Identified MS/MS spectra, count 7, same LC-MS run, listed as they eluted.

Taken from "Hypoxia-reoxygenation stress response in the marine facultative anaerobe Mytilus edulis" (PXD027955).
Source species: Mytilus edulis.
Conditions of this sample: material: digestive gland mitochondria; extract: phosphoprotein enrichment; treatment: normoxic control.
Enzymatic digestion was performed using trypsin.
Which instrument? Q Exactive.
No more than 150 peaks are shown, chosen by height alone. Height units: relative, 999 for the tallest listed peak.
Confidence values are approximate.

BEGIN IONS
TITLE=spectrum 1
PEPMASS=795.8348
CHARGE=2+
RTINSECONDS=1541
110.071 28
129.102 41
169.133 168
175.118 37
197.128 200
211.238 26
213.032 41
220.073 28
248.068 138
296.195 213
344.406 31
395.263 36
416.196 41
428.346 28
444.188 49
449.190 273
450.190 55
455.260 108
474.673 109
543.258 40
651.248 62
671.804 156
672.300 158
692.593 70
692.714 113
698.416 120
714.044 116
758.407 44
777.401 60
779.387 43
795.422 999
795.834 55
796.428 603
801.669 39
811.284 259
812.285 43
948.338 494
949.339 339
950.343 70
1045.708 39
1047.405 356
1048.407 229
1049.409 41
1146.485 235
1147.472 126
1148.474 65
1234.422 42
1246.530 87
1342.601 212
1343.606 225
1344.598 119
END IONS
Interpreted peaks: 175.118 = y1+ +R; 449.190 = y4+ +GC(cam)G; 651.248 = y6+ +SD; 811.284 = y7+ +C(cam); 948.338 = y8+ +H; 474.673 = y8++; 1047.405 = y9+ +V; 1146.485 = y10+ +V; 1342.601 = y12+ +PV; 671.804 = y12++; 248.068 = b2+ +SC(cam); 444.188 = b4+ +PV; 543.258 = b5+ +V; 779.387 = b7+ +VH; 220.073 = a2+; 416.196 = a4+; 169.133 = internal-PV-CO; 197.128 = internal-PV; 296.195 = internal-PVV; 395.263 = internal-PVVV; 110.071 = immonium H; 450.190 = y4+ M+1; 672.300 = y12++ M+1; 812.285 = y7+ M+1; 949.339 = y8+ M+1; 950.343 = y8+ M+2; 1048.407 = y9+ M+1; 1049.409 = y9+ M+2; 1343.606 = y12+ M+1; 1344.598 = y12+ M+2
Top candidate: SC(cam)PVVVHC(cam)SDGC(cam)GR with an M+1 precursor (0.99)
Molecular formula: C61H100N22O22S3
Calculated mass: 1588.6545 Da
From protein: PTPRN (MEDL_47293, A0A8S3TLW6)
Location: 856-869
Precursor neutral mass: 1589.655 Da (M+1 peak)

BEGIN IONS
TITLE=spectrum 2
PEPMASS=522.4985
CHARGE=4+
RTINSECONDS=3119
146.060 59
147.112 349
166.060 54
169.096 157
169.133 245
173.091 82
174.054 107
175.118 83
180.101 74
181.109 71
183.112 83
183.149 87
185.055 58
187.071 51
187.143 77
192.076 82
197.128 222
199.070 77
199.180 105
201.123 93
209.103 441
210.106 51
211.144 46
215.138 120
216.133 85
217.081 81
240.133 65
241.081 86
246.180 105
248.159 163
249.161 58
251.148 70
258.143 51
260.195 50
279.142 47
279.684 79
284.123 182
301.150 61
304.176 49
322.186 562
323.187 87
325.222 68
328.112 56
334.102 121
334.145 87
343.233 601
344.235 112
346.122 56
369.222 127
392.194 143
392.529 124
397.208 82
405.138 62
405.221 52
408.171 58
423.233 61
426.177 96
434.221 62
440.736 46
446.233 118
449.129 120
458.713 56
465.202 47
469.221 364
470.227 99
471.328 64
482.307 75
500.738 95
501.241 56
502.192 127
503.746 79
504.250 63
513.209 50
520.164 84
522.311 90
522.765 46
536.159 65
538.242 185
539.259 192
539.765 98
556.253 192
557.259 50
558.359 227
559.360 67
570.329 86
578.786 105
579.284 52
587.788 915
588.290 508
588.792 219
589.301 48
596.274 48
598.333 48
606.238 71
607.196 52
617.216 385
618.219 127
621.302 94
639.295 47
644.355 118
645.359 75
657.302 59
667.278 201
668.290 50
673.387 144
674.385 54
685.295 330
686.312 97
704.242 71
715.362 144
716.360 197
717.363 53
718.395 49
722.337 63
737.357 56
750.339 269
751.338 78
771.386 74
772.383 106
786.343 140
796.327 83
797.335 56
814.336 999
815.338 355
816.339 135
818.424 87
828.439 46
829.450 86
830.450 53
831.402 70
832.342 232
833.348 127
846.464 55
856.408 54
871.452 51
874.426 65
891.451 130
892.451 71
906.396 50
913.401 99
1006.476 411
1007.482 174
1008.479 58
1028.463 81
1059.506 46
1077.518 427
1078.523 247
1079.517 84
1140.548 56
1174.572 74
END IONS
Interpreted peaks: 147.112 = y1+ +K; 246.180 = y2+ +V; 343.233 = y3+ +P; 471.328 = y4+ +K; 558.359 = y5+ +S; 279.684 = y5++; 673.387 = y6+ +D; 891.451 = y7+ +W(diox); 446.233 = y7++; 1006.476 = y8+ +D; 503.746 = y8++; 1077.518 = y9+ +A; 539.259 = y9++; 1174.572 = y10+ +P; 587.788 = y10++; 392.194 = y10+++; 209.103 = b2+ +AH; 322.186 = b3+ +L; 469.221 = b4+ +M(ox); 556.253 = b5+ +S; 685.295 = b6+ +E; 814.336 = b7+ +E; 913.401 = b8+ +V; 325.222 = y3-H2O+; 874.426 = y7-NH3+; 1059.506 = y9-H2O+; 578.786 = y10-H2O++; 304.176 = b3-H2O+; 405.221 = b4-CH4SO+; 538.242 = b5-H2O+; 667.278 = b6-H2O+; 334.145 = b6-H2O++; 750.339 = b7-CH4SO+; 796.327 = b7-H2O+; 181.109 = a2+; 657.302 = a6+; 786.343 = a7+; 169.096 = internal-PA; 169.133 = internal-VP-CO; 187.071 = internal-AD; 197.128 = internal-VP; 199.070 = internal-SE-H2O; 216.133 = internal-SK; 217.081 = internal-SE; 251.148 = internal-HL; 284.123 = internal-PAD; 328.112 = internal-SEE-H2O; 334.102 = internal-DW(diox); 346.122 = internal-SEE; 397.208 = internal-EVPA; 405.138 = internal-ADW(diox); 449.129 = internal-DW(diox)D; 502.192 = internal-PADW(diox); 520.164 = internal-ADW(diox)D; 536.159 = internal-DW(diox)DS; 617.216 = internal-PADW(diox)D; 210.106 = b2+ M+1; 323.187 = b3+ M+1; 344.235 = y3+ M+1; 392.529 = y10+++ M+1; 470.227 = b4+ M+1; 504.250 = y8++ M+1; 539.765 = y9++ M+1; 557.259 = b5+ M+1; 559.360 = y5+ M+1; 579.284 = y10-H2O++ M+1; 588.290 = y10++ M+1; 588.792 = y10++ M+2; 618.219 = internal-PADW(diox)D M+1; 674.385 = y6+ M+1; 751.338 = b7-CH4SO+ M+1; 797.335 = b7-H2O+ M+1; 815.338 = b7+ M+1; 816.339 = b7+ M+2; 892.451 = y7+ M+1; 1007.482 = y8+ M+1; 1008.479 = y8+ M+2; 1078.523 = y9+ M+1; 1079.517 = y9+ M+2
Top candidate: AHLM(ox)SEEVPADW(diox)DSKPVK (0.90)
Molecular formula: C90H139N23O32S
Calculated mass: 2085.9677 Da
From protein: Protein disulfide-isomerase (MEDL_49254, A0A8S3TYR7)
Location: 349-366
Precursor neutral mass: 2085.965 Da

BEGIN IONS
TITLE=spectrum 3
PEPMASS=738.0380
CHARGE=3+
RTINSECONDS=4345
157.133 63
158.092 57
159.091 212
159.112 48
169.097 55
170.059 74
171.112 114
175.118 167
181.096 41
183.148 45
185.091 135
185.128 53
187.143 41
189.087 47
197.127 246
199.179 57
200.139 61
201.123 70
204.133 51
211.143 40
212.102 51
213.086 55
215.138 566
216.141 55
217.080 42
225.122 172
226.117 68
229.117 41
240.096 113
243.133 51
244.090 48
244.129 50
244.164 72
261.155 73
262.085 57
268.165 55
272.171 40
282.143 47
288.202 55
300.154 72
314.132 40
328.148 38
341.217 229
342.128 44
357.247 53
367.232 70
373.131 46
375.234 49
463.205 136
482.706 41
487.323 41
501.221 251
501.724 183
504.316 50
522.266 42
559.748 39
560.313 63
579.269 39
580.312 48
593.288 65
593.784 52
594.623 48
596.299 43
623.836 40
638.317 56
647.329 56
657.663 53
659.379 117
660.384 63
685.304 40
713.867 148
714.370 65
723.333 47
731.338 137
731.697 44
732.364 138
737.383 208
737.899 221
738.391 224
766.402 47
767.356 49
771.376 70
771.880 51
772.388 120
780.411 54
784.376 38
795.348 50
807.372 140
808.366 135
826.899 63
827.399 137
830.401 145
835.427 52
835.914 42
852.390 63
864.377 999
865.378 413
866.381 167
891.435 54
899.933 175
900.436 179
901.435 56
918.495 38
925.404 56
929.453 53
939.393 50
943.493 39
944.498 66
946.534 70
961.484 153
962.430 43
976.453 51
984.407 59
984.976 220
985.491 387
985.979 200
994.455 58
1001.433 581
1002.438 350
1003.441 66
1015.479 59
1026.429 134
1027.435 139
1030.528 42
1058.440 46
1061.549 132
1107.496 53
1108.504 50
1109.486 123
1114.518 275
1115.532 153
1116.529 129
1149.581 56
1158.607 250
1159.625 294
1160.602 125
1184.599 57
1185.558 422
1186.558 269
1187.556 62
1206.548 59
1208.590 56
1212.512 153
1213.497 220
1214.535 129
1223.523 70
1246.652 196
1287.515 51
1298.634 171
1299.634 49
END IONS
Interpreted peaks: 175.118 = y1+ +R; 463.205 = y3+ +QC(cam); 647.329 = y5+ +AI; 864.377 = y7+ +GC(cam); 1001.433 = y8+ +H; 501.221 = y8++; 1114.518 = y9+ +L; 1185.558 = y10+ +A; 593.288 = y10++; 1298.634 = y11+ +I; 713.867 = y12++ +K; 771.376 = y13++ +D; 899.933 = y15++ +EQ; 984.976 = y17++ +GL; 243.133 = b2+ +EI; 300.154 = b3+ +G; 158.092 = y1-NH3+; 984.407 = y8-NH3+; 826.899 = y14-NH3++; 225.122 = b2-H2O+; 282.143 = b3-H2O+; 767.356 = b7-H2O+; 215.138 = a2+; 731.697 = precursor-H2O+++; 157.133 = internal-IA-CO; 171.112 = internal-IG; 185.128 = internal-IA; 244.090 = internal-QD; 244.129 = internal-DK; 373.131 = internal-EQD; 216.141 = a2+ M+1; 501.724 = y8++ M+1; 593.784 = y10++ M+1; 714.370 = y12++ M+1; 771.880 = y13++ M+1; 827.399 = y14-NH3++ M+1; 865.378 = y7+ M+1; 866.381 = y7+ M+2; 900.436 = y15++ M+1; 1002.438 = y8+ M+1; 1003.441 = y8+ M+2; 1186.558 = y10+ M+1; 1187.556 = y10+ M+2; 1299.634 = y11+ M+1
Top candidate: EIGLEQDKIALHGC(cam)AIQC(cam)R with an M+1 precursor (0.99)
Molecular formula: C92H155N29O30S2
Calculated mass: 2210.0936 Da
From protein: pyruvate carboxylase (MEDL_25754, A0A8S3RTJ0)
Location: 374-392
Precursor neutral mass: 2211.092 Da (M+1 peak)

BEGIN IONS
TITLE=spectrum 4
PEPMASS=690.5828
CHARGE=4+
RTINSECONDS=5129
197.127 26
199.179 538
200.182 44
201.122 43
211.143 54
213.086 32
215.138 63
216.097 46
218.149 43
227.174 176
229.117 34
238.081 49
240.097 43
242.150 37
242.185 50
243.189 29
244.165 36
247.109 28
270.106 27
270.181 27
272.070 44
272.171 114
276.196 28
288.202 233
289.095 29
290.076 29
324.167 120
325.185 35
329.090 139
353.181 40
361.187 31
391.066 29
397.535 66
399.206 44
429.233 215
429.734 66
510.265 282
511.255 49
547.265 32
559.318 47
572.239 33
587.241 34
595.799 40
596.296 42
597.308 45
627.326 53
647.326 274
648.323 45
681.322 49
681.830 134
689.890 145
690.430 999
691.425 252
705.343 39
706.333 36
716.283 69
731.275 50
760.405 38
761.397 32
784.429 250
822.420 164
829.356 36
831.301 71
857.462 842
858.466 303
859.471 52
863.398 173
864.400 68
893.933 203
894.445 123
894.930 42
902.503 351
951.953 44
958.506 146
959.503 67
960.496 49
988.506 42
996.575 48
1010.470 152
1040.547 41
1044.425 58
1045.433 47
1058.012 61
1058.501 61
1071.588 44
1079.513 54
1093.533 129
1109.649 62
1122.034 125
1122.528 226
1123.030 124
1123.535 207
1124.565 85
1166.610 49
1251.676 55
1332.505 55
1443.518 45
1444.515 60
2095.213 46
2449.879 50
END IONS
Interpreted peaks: 510.265 = y4+; 647.326 = y5+ +H; 324.167 = y5++; 760.405 = y6+ +L; 857.462 = y7+ +P; 429.233 = y7++; 958.506 = y8+ +T; 1071.588 = y9+ +L; 893.933 = y15++; 596.296 = y15+++; 1058.012 = y18++ +NVD; 1093.533 = y19++ +A; 1122.034 = y20++ +G; 227.174 = b2+ +LI; 199.179 = a2+; 197.127 = internal-LT-H2O; 201.122 = internal-DL-CO; 211.143 = internal-PL; 215.138 = internal-LT; 229.117 = internal-DL; 289.095 = internal-C(cam)GA; 200.182 = a2+ M+1; 429.734 = y7++ M+1; 648.323 = y5+ M+1; 858.466 = y7+ M+1; 859.471 = y7+ M+2; 959.503 = y8+ M+1; 1122.528 = y20++ M+1; 1123.030 = y20++ M+2; 1123.535 = y20++ M+3
Top candidate: LIEC(cam)GANVDARDEEDLTPLHYTAR with an M+1 precursor (0.90)
Molecular formula: C116H184N34O42S
Calculated mass: 2757.3028 Da
From protein: TRPA1 (MEDL_34026, A0A8S3SII9)
Location: 188-211
Precursor neutral mass: 2758.302 Da (M+1 peak)

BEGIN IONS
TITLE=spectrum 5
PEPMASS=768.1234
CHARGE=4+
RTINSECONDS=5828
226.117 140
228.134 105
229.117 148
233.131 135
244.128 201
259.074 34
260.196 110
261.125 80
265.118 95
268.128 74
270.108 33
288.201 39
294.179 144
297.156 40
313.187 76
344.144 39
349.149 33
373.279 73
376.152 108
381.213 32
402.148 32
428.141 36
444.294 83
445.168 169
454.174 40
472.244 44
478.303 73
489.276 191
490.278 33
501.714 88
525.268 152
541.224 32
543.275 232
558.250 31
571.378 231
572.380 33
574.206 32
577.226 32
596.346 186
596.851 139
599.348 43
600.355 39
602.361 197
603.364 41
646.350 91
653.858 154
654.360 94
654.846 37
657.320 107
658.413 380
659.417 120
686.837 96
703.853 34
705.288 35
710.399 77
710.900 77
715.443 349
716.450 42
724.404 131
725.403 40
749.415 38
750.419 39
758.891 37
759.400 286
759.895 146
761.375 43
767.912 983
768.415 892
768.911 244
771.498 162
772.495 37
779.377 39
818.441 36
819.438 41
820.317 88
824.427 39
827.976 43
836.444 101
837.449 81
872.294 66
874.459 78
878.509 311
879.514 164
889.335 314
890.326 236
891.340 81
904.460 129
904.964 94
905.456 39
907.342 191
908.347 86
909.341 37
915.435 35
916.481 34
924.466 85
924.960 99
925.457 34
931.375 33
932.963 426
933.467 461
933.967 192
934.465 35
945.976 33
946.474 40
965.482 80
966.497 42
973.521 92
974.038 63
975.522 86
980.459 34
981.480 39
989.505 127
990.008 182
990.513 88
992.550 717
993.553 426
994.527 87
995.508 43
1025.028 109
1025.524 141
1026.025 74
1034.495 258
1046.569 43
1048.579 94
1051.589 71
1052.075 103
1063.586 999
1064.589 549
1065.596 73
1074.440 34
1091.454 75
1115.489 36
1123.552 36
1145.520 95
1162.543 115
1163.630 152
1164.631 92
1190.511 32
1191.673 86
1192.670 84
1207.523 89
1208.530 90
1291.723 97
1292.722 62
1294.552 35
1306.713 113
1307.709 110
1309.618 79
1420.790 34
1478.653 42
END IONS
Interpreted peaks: 260.196 = y2+ +LK; 373.279 = y3+ +I; 571.378 = y5+ +PT; 658.413 = y6+ +S; 771.498 = y7+ +I; 1163.630 = y10+ +DNY; 1291.723 = y11+ +K; 1420.790 = y12+ +E; 710.900 = y12++; 818.441 = y14++ +TN; 904.460 = y16++ +GD; 932.963 = y17++ +G; 989.505 = y18++ +I; 1025.028 = y19++ +A; 261.125 = b2+ +M(ox)I; 376.152 = b3+ +D; 577.226 = b5+ +SN; 705.288 = b6+ +Q; 820.317 = b7+ +D; 907.342 = b8+ +S; 1091.454 = b10+ +IA; 758.891 = y13-H2O++; 759.400 = y13-NH3++; 924.466 = y17-NH3++; 445.168 = b4-H2O+; 889.335 = b8-H2O+; 890.326 = b8-NH3+; 1074.440 = b10-NH3+; 233.131 = a2+; 228.134 = internal-IGG; 572.380 = y5+ M+1; 659.417 = y6+ M+1; 759.895 = y13-NH3++ M+1; 772.495 = y7+ M+1; 904.964 = y16++ M+1; 908.347 = b8+ M+1; 924.960 = y17-NH3++ M+1; 925.457 = y17-NH3++ M+2; 933.467 = y17++ M+1; 933.967 = y17++ M+2; 934.465 = y17++ M+3; 990.008 = y18++ M+1; 990.513 = y18++ M+2; 1025.524 = y19++ M+1; 1026.025 = y19++ M+2; 1164.631 = y10+ M+1; 1292.722 = y11+ M+1
Top candidate: M(ox)IDSNQDSIAIGGDTNEKDNYISPTILK with an M+1 precursor (0.99)
Molecular formula: C129H210N34O50S
Calculated mass: 3067.4656 Da
Precursor neutral mass: 3068.464 Da (M+1 peak)

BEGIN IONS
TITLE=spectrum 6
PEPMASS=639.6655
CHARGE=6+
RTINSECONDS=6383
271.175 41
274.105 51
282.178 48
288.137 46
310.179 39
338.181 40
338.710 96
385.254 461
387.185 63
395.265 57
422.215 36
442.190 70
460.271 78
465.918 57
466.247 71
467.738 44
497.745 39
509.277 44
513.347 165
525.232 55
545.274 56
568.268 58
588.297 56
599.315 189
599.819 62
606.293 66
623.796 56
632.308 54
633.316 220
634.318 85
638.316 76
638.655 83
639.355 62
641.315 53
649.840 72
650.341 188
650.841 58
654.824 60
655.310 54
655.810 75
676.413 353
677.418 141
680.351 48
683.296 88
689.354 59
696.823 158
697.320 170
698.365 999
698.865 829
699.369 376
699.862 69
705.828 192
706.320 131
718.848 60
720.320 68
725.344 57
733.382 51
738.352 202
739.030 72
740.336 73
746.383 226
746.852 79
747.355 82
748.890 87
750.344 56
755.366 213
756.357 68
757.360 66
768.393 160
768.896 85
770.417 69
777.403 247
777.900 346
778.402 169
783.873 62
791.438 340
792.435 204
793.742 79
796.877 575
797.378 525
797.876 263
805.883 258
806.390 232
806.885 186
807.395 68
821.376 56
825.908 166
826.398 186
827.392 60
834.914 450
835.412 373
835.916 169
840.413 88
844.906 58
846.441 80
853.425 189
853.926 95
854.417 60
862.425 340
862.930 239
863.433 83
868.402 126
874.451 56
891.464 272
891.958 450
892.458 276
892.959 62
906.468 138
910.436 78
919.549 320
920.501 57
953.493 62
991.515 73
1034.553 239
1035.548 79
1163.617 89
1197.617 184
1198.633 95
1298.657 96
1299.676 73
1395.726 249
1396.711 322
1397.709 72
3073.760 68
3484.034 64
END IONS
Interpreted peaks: 385.254 = y3+ +PLR; 513.347 = y4+ +K; 676.413 = y5+ +Y; 338.710 = y5++; 791.438 = y6+ +D; 919.549 = y7+ +K; 460.271 = y7++; 1034.553 = y8+ +D; 1197.617 = y9+ +Y; 599.315 = y9++; 1298.657 = y10+ +T; 649.840 = y10++; 1395.726 = y11+ +P; 698.365 = y11++; 465.918 = y11+++; 748.890 = y12++ +T; 777.403 = y13++ +G; 834.914 = y14++ +D; 891.464 = y15++ +L; 568.268 = b5+; 683.296 = b6+ +N(deam); 868.402 = b8+ +GK; 655.310 = b12++; 705.828 = b13++ +T; 755.366 = b14++ +V; 805.883 = b15++ +T; 862.425 = b16++ +L; 271.175 = y2-NH3+; 509.277 = y8-NH3++; 641.315 = y10-NH3++; 689.354 = y11-H2O++; 768.393 = y13-H2O++; 825.908 = y14-H2O++; 826.398 = y14-NH3++; 696.823 = b13-H2O++; 697.320 = b13-NH3++; 746.852 = b14-NH3++; 796.877 = b15-H2O++; 853.425 = b16-H2O++; 274.105 = internal-DGT; 387.185 = internal-LDGT; 442.190 = internal-PSQE; 720.320 = internal-PTYDKD; 599.819 = y9++ M+1; 650.341 = y10++ M+1; 650.841 = y10++ M+2; 655.810 = b12++ M+1; 677.418 = y5+ M+1; 698.865 = y11++ M+1; 699.369 = y11++ M+2; 747.355 = b14-NH3++ M+1; 768.896 = y13-H2O++ M+1; 777.900 = y13++ M+1; 778.402 = y13++ M+2; 792.435 = y6+ M+1; 797.378 = b15-H2O++ M+1; 797.876 = b15-H2O++ M+2; 806.390 = b15++ M+1; 806.885 = b15++ M+2; 835.412 = y14++ M+1; 835.916 = y14++ M+2; 853.926 = b16-H2O++ M+1; 862.930 = b16++ M+1; 863.433 = b16++ M+2; 891.958 = y15++ M+1; 892.458 = y15++ M+2; 892.959 = y15++ M+3; 1035.548 = y8+ M+1
Top candidate: LDTTHN(deam)GKPSQETVTLLNVLDGTPTYDKDYKPLR with an M+2 precursor (0.90)
Molecular formula: C168H268N44O58
Calculated mass: 3829.9374 Da
From protein: Uncharacterized protein (MEDL_47423, A0A8S3TU63)
Location: 270-303
Precursor neutral mass: 3831.949 Da (M+2 peak)

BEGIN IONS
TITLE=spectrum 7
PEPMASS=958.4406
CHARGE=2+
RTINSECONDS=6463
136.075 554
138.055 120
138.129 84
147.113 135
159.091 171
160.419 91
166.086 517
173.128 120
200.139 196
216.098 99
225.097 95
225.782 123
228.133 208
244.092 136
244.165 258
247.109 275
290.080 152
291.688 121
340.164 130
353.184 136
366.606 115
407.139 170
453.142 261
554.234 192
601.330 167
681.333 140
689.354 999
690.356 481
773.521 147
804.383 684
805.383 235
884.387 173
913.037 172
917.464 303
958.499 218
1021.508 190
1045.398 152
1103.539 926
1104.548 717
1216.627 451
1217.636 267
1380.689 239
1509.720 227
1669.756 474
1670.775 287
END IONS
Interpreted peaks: 689.354 = y7+; 804.383 = y8+ +D; 917.464 = y9+ +I; 1103.539 = y10+ +W; 1216.627 = y11+ +L; 247.109 = b2+ +VM(ox); 407.139 = b3+ +C(cam); 216.098 = internal-GTG; 244.092 = internal-GEG; 290.080 = internal-C(cam)E; 453.142 = internal-C(cam)EY; 136.075 = immonium Y; 159.091 = immonium W; 690.356 = y7+ M+1; 805.383 = y8+ M+1; 1104.548 = y10+ M+1; 1217.636 = y11+ M+1
Top candidate: VM(ox)C(cam)EYLWIDGTGEGIR with an M+1 precursor (0.90)
Molecular formula: C83H127N21O27S2
Calculated mass: 1913.8652 Da
Precursor neutral mass: 1914.867 Da (M+1 peak)